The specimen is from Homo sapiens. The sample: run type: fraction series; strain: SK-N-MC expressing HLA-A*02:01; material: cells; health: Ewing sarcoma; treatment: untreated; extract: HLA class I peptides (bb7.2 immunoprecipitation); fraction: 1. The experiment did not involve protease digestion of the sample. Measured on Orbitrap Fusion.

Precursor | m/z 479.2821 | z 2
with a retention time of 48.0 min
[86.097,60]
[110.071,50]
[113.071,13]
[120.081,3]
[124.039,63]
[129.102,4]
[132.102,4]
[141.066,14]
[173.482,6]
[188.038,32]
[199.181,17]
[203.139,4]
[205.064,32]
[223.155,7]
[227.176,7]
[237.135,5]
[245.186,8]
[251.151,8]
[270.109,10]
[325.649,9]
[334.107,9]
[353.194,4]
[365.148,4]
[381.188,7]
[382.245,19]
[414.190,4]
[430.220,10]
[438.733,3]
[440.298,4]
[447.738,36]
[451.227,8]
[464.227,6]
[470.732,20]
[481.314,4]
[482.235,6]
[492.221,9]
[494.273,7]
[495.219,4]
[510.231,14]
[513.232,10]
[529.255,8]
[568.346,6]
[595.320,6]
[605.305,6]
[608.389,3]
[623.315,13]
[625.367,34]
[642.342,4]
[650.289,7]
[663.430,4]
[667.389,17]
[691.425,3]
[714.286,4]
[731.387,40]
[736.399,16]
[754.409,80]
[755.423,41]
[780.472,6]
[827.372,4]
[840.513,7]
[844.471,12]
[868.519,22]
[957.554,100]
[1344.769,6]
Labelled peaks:
203.14	y(2) +LA
731.39	y(7)
844.47	y(8) +L
227.18	b(2) +LL
440.30	b(4) +GR
608.39	b(6) +PA
755.42	b(7) +M(ox)
667.39	y(7)-CH4SO
780.47	y(8)-CH4SO
691.43	b(7)-CH4SO
199.18	a(2)
957.55	prec
86.10	immonium L/I
Match: LLGRPAM(ox)LA
Certainty: 99%
PTMs: oxidation on M7
Molecular formula: C42H76N12O11S
Theoretical neutral mass: 956.5477 Da
Explained intensity: 32%
From protein: TOX high mobility group box family member 2 (TOX2, Q96NM4)
Observed mass: 956.550 Da
Order not shown by the fragments: G3-R4, P5-A6, L8-A9
Likely co-fragmented peptide: GM(ox)EGSVHLI (2+), giving y(1) 132.10, b(2) 205.06, y(2) 245.19, b(3) 334.11, y(3) 382.25, y(4) 481.31, y(5) 568.35, y(6) 625.37, b(7) 714.29, y(7) 754.41, b(8) 827.37